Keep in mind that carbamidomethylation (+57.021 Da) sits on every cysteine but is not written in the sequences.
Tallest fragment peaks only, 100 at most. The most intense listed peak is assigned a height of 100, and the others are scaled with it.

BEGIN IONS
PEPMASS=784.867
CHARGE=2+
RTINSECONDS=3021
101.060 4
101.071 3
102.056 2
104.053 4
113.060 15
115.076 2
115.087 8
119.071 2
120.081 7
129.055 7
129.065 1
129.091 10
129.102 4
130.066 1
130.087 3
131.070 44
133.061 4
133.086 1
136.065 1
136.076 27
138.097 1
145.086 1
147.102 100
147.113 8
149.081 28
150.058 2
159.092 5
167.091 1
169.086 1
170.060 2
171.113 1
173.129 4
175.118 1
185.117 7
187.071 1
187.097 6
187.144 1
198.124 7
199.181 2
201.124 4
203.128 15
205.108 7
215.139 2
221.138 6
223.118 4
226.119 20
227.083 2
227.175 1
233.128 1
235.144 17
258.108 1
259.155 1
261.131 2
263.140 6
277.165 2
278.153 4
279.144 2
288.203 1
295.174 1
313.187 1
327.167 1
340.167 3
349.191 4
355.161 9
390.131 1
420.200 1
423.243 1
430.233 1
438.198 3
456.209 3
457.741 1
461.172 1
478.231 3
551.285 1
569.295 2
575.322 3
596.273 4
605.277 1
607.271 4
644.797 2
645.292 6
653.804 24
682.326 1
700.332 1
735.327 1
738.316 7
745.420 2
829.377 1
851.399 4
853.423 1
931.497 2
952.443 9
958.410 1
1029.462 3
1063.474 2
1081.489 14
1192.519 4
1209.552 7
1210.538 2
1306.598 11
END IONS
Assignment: VYPQETLMEEAMK - 0.99
Mods: none | Chemical formula: C68H109N15O23S2 | Calculated monoisotopic mass: 1567.7262 Da | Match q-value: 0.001 | Termini: one end was not made by the enzyme | Order not shown by the fragments: none
Assignments: 101.071: immonium Q, 102.056: immonium E, 104.053: immonium M, 129.102: y1-H2O, 130.087: y1-NH3, 136.076: immonium Y, 147.113: y1, 235.144: a2, 263.140: b2, 278.153: y2, 349.191: y3, 355.161: int. PQE, 390.131: int. MEE, 456.209: int. PQET, 461.172: int. MEEA, 478.231: y4, 569.295: int. PQETL, 596.273: y10-H2O 2+, 605.277: y10 2+, 607.271: y5, 644.797: y11-H2O 2+, 645.292: y11-NH3 2+, 653.804: y11 2+, 700.332: b6-H2O, 735.327: y12 2+, 738.316: y6, 851.399: y7, 952.443: y8, 1063.474: y9-H2O, 1081.489: y9, 1192.519: y10-NH3, 1209.552: y10, 1306.598: y11

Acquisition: The digesting enzyme was trypsin. For these measurements the instrument was Q Exactive HF and fragmentation was done by HCD.